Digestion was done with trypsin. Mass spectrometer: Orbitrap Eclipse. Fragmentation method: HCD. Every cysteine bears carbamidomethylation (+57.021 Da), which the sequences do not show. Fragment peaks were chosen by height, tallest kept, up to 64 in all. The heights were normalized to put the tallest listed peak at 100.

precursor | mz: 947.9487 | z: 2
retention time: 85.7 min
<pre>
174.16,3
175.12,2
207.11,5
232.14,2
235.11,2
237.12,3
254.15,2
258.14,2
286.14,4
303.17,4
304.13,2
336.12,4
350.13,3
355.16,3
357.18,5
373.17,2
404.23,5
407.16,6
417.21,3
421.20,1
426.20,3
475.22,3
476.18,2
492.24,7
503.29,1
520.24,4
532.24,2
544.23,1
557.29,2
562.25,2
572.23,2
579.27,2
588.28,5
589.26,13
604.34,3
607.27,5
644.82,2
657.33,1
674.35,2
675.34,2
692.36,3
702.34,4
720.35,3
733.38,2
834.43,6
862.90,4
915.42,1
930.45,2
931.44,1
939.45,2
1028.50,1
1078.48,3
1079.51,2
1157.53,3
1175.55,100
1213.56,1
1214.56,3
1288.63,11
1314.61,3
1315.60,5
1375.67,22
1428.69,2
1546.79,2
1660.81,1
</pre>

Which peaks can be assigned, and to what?
* 175.12 = y1
* 207.11 = a2
* 232.14 = y2
* 235.11 = b2
* 258.14 = int. GLS
* 303.17 = y3
* 336.12 = int. YDG
* 350.13 = b3
* 373.17 = int. DGLS
* 407.16 = b4
* 492.24 = a5
* 503.29 = y5
* 520.24 = b5
* 579.27 = y11-H2O²⁺
* 588.28 = y11²⁺
* 589.26 = b6-H2O
* 604.34 = y6
* 607.27 = b6
* 644.82 = y12²⁺
* 692.36 = a7
* 702.34 = b7-H2O
* 720.35 = b7
* 733.38 = y7
* 834.43 = y8
* 931.44 = y9-H2O
* 939.45 = prec-NH3²⁺
* 1078.48 = y10
* 1157.53 = y11-H2O
* 1175.55 = y11
* 1288.63 = y12
* 1375.67 = y13
* 1660.81 = y16

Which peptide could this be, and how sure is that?
AYDGLSLPEDTETVTAGR
Match confidence: 99%
Not ruled out: none in contention

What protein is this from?
Basement membrane-specific heparan sulfate proteoglycan core protein (Hspg2, A0A8C2N3A8), residues 28 to 45.

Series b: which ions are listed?
b2, b3, b4, b5, b6 and b7.

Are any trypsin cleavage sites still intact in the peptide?
No, none.